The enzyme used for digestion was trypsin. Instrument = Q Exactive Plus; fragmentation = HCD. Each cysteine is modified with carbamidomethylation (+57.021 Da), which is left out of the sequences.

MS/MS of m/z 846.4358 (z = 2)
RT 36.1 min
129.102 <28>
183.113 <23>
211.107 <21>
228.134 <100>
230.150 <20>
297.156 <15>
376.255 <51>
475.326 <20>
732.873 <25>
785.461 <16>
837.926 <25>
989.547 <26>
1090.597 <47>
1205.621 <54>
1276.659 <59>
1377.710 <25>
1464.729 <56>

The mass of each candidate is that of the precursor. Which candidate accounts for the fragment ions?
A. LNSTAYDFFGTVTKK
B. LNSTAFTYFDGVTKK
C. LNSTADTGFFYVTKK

C, i.e. LNSTADTGFFYVTKK.

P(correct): 99%
Assigned peaks: 129.10 y(1)-H2O; 211.11 b(2)-NH3; 228.13 b(2); 230.15 int(TK); 297.16 b(3)-H2O; 376.26 y(3); 475.33 y(4); 732.87 y(13)²⁺; 785.46 y(6); 837.93 p-NH3²⁺; 989.55 y(8); 1090.60 y(9); 1205.62 y(10); 1276.66 y(11); 1377.71 y(12); 1464.73 y(13)